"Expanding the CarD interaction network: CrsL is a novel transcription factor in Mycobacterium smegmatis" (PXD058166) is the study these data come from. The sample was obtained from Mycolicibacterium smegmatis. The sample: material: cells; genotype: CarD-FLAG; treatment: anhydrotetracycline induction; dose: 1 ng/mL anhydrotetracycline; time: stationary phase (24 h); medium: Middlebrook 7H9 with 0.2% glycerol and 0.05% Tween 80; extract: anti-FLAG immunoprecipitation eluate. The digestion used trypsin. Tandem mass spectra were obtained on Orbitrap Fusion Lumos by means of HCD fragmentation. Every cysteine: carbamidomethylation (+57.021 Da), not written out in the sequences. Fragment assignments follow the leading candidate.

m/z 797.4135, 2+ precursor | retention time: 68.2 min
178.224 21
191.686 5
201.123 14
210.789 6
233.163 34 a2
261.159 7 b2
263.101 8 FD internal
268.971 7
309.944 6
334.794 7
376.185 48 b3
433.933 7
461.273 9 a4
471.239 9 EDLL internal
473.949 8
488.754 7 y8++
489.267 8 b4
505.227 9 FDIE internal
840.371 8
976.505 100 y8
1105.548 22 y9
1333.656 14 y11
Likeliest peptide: LFDIEPEDLLYAR
Confidence in the match: high
Modifications: none | Precursor mass error: +2.4 ppm | Observed mass: 1592.812 Da